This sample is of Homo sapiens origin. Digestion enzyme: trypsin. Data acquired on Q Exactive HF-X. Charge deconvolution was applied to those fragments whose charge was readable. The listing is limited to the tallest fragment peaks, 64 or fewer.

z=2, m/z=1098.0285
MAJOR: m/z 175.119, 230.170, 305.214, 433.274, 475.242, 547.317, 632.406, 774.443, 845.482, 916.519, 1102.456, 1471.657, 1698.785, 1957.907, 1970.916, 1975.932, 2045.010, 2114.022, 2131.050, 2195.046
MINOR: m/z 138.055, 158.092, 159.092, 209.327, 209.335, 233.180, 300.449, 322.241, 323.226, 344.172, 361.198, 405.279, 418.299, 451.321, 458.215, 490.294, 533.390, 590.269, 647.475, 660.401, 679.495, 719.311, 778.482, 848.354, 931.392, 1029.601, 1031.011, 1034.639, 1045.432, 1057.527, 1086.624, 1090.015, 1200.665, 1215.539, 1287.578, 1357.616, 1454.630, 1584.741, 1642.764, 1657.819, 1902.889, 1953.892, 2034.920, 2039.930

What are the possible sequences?
[TMTpro]-QGGINAALGNM[Oxidation]EEDNWR (99%)

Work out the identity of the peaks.
- 475.242: y3
- 433.274: b1
- 916.519: b7
- 1698.785: y16-CH4SO
- 175.119: y1
- 774.443: b5
- 845.482: b6
- 1102.456: y9-CH4SO
- 547.317: b3
- 2195.046: p
- 1471.657: y13-CH4SO
- 305.214: intact tag
- 632.406: a4
- 1029.601: b8
- 719.311: y5
- 660.401: b4
- 1215.539: y10-CH4SO
- 590.269: y4
- 1357.616: y12-CH4SO
- 405.279: a1
- 1200.665: b10
- 458.215: y3-NH3
- 931.392: y7-CH4SO
- 848.354: y6
- 344.172: y2-NH3
- 361.198: y2
- 490.294: b2
- 1045.432: y8-CH4SO
- 1584.741: y14-CH4SO
- 158.092: y1-NH3
- 1086.624: b9
- 159.092: W immonium

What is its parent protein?
Succinate dehydrogenase [ubiquinone] flavoprotein subunit, mitochondrial (SDHA, P31040), residues 104 to 120.

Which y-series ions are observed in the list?
y1, y2, y3, y4, y5 and y6.

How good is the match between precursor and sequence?
The m/z should be 1098.0272 in theory, so the error is +1.2 ppm.

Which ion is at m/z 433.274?
The signal at m/z 433.274 corresponds to b1, namely the first residue (Q), charge 1+.